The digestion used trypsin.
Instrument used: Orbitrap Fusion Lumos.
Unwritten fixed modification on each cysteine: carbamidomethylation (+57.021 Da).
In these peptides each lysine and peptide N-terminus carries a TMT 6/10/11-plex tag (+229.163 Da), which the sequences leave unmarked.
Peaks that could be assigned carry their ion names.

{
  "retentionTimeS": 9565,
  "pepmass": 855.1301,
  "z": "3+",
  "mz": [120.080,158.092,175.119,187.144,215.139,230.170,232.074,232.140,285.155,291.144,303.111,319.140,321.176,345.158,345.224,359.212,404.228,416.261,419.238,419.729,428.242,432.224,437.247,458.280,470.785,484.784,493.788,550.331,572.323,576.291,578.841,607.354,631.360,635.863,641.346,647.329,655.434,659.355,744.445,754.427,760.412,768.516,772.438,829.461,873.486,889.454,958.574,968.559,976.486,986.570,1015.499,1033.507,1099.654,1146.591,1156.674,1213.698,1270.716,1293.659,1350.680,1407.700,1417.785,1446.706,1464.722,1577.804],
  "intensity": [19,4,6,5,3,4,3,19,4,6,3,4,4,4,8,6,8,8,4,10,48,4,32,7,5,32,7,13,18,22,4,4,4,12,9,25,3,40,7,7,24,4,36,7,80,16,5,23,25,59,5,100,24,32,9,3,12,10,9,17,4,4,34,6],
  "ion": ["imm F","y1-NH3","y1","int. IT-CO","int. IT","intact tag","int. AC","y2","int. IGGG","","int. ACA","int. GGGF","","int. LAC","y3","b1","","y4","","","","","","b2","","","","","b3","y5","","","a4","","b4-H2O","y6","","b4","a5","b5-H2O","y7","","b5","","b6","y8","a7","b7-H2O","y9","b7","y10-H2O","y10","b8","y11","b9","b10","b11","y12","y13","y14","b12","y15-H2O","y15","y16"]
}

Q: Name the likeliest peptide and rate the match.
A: EVNSITIIGGGFLGSELACALGR
Chance of being right: 99%
Could also be: -

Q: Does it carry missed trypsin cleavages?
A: Missed sites: 0.